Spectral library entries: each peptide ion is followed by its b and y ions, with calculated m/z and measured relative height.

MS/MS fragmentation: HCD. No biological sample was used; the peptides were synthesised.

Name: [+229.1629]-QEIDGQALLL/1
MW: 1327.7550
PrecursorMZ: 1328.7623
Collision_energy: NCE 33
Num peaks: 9
358.23 23 b1
487.27 52 b2
600.36 31 b3
715.38 100 b4
772.40 18 b5
900.46 75 b6
971.50 86 b7
1084.58 71 b8
1197.67 36 b9

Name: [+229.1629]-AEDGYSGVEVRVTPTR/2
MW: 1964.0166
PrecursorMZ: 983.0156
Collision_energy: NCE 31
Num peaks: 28
175.12 9 y1
301.21 5 b1
373.22 7 y3
430.25 9 b2
474.27 4 y4
545.28 56 b3
557.32 1 y10++
573.34 4 y5
602.30 2 b4
696.85 1 b11++
710.88 100 y13++
729.44 1 y6
746.39 1 b12++
765.36 4 b5
768.39 10 y14++
796.91 3 b13++
828.51 12 y7
832.92 2 y15++
852.39 2 b6
895.96 9 b15++
909.42 2 b7
957.55 1 y8
1008.48 3 b8
1113.64 2 y10
1137.53 11 b9
1200.67 2 y11
1420.75 8 y13
1592.81 1 b13

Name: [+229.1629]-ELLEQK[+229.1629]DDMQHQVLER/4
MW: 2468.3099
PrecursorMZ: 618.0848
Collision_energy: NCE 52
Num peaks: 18
175.12 71 y1
304.16 11 y2
359.21 100 b1
391.22 2 y6++
417.25 17 y3
472.30 82 b2
516.31 24 y4
585.38 37 b3
600.37 2 b6++
609.32 2 b11+++
644.37 19 y5
657.89 8 b7++
714.42 20 b4
715.40 28 b8++
780.92 1 b9++
781.43 8 y6
842.48 6 b5
1040.53 1 y8

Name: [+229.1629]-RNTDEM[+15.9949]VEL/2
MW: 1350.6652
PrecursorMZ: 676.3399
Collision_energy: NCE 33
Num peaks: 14
132.10 4 y1
261.14 7 y2
358.70 49 b4++
360.21 2 y3
386.27 2 b1
423.22 27 b5++
496.74 51 b6++
546.27 31 b7++
610.79 100 b8++
716.39 17 b4
845.43 8 b5
992.47 8 b6
1091.54 5 b7
1220.58 3 b8

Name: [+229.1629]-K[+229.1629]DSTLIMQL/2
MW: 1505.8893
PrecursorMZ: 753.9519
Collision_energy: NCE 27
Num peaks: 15
260.16 12 y2
391.20 12 y3
445.77 3 b4++
502.31 19 b5++
504.29 1 y4
558.86 57 b6++
587.43 1 b1
624.38 61 b7++
688.40 100 b8++
702.46 6 b2
805.45 1 y7
890.53 2 b4
1003.62 6 b5
1116.70 13 b6
1247.74 9 b7

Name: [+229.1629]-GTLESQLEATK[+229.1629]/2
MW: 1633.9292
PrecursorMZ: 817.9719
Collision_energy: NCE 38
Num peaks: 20
287.19 33 b1
376.28 90 y1
388.24 73 b2
477.32 67 y2
501.32 50 b3
548.36 87 y3
630.37 100 b4
677.40 57 y4
717.40 43 b5
790.49 40 y5
845.46 77 b6
918.55 13 y6
958.54 43 b7
1005.58 40 y7
1087.58 60 b8
1134.62 20 y8
1158.62 27 b9
1247.70 10 y9
1259.67 13 b10
1348.75 3 y10

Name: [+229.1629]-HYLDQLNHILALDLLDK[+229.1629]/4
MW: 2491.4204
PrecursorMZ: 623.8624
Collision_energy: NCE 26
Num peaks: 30
246.15 1 y2++
302.70 5 y3++
322.19 1 b3++
367.23 1 b1
376.28 30 y1
379.71 2 b4++
443.73 2 b5++
455.25 3 b9+++
473.29 2 y6++
491.30 92 y2
492.94 3 b10+++
516.62 6 b11+++
530.29 1 b2
557.30 1 b7++
592.66 7 b13+++
604.39 29 y3
625.83 18 b8++
682.37 20 b9++
717.47 3 y4
738.91 21 b10++
758.40 4 b4
774.43 35 b11++
830.97 8 b12++
832.50 4 y5
886.46 1 b5
888.49 100 b13++
945.03 15 b14++
999.55 1 b6
1113.59 3 b7
1250.65 1 b8

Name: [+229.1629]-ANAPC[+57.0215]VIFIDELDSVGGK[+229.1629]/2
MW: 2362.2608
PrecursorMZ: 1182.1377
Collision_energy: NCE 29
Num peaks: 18
301.21 32 b1
376.28 63 y1
415.25 70 b2
433.30 28 y2
486.29 100 b3
490.32 73 y3
583.34 6 b4
589.39 17 y4
676.42 94 y5
743.37 33 b5
761.42 7 y12++
791.45 25 y6
842.44 58 b6
904.53 23 y7
955.52 54 b7
1033.57 45 y8
1102.59 37 b8
1148.60 39 y9

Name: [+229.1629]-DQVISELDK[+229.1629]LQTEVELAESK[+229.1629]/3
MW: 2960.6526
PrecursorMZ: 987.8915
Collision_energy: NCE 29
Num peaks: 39
345.20 33 b1
376.28 23 y1
463.31 43 y2
473.26 20 b2
572.32 33 b3
592.35 30 y3
663.39 40 y4
685.41 27 b4
743.93 27 b9++
772.44 7 b5
776.47 33 y5
800.47 33 b10++
864.50 53 b11++
901.48 17 b6
905.51 33 y6
915.02 23 b12++
917.04 100 y12++
974.55 10 y13++
979.55 53 b13++
1004.58 27 y7
1014.57 10 b7
1029.08 40 b14++
1031.10 17 y14++
1093.60 63 b15++
1095.62 7 y15++
1129.59 67 b8
1133.63 20 y8
1139.13 33 y16++
1150.14 37 b16++
1185.66 27 b17++
1195.68 33 y17++
1234.67 33 y9
1245.21 13 y18++
1250.18 30 b18++
1293.70 10 b19++
1309.24 23 y19++
1362.73 23 y10
1475.82 10 y11
1486.85 3 b9

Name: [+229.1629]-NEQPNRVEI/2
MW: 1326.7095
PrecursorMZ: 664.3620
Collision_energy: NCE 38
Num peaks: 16
132.10 3 y1
261.14 1 y2
344.21 27 b1
360.21 1 y3
473.26 45 b2
484.76 51 b6++
516.31 4 y4
534.29 11 b7++
598.81 43 b8++
601.31 100 b3
630.36 2 y5
698.37 2 b4
727.41 29 y6
812.41 11 b5
855.47 20 y7
984.51 9 y8

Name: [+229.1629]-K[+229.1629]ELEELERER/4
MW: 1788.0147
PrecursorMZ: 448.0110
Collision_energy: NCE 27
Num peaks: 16
175.12 30 y1
230.63 12 y3++
294.22 6 b1++
304.16 6 y2
351.70 55 y5++
358.74 16 b2++
415.28 20 b3++
416.22 21 y6++
479.80 57 b4++
495.96 8 b8+++
537.28 9 y8++
538.97 19 b9+++
544.32 100 b5++
589.31 5 y4
601.80 4 y9++
665.39 10 b7++

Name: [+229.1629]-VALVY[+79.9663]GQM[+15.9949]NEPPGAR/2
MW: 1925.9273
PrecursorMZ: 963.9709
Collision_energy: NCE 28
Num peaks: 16
175.12 12 y1
329.24 32 b1
400.28 27 b2
497.28 100 y5
513.36 26 b3
612.43 23 b4
626.33 3 y6
855.46 13 b5
912.48 5 b6
1040.54 4 b7
1072.48 4 y10
1315.51 4 y11
1414.58 5 y12
1430.66 22 b10
1527.67 4 y13
1598.70 8 y14

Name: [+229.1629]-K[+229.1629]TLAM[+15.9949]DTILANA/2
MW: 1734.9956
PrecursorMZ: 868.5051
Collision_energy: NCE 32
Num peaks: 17
204.10 9 y2
275.14 3 y3
388.22 3 y4
567.83 46 b6++
587.43 4 b1
618.36 100 b7++
674.90 90 b8++
688.48 3 b2
731.44 56 b9++
766.96 24 b10++
801.56 3 b3
823.98 8 b11++
872.60 5 b4
1134.66 3 b6
1235.71 4 b7
1348.79 4 b8
1461.88 1 b9